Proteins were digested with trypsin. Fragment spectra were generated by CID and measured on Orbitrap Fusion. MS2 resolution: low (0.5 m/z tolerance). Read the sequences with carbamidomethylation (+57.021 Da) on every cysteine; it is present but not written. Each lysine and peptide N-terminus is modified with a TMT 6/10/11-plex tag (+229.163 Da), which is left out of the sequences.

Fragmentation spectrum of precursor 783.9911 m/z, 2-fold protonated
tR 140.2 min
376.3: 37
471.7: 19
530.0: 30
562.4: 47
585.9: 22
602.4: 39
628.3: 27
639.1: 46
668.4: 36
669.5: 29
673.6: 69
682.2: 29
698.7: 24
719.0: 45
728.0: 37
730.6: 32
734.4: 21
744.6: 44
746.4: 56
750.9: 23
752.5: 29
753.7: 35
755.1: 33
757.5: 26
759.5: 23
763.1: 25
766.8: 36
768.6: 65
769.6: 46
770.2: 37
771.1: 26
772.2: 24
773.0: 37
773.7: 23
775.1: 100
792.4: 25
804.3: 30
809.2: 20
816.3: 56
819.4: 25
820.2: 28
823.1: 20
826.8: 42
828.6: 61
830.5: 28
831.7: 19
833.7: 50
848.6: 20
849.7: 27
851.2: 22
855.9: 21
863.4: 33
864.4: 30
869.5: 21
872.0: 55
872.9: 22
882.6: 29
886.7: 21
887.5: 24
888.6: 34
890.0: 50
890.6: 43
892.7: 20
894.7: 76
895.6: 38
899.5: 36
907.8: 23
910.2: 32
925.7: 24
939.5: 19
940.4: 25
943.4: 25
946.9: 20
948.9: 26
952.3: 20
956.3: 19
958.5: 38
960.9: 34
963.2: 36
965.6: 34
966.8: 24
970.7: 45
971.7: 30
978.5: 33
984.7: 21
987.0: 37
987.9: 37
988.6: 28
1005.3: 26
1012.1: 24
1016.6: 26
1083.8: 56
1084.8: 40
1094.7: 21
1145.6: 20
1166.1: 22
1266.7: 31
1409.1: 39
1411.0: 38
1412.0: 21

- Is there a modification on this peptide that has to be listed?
  No modifications to list.

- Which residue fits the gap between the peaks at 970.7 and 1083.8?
  The distance between the peaks is 113.1, which fits the residue mass of leucine or isoleucine (L/I), 113.1.

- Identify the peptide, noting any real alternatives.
  ATAEALLALPVLR
Conf.: 99%

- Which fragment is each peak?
  precursor-H2O^2 (775.1); y(8) (894.7); b(5) (673.6); b(9) (1083.8); b(8) (970.7); b(9) M+1 (1084.8); b(4) (602.4); y(8) M+1 (895.6); y(6) (668.4); y(9) (965.6); y(12) (1266.7); b(8) M+1 (971.7); y(10) (1094.7)

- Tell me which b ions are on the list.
  b4, b5, b8 and b9.

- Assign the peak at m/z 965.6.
  Assignment for m/z 965.6: y(9), i.e. the last 9 residues (ALLALPVLR), charge 1+.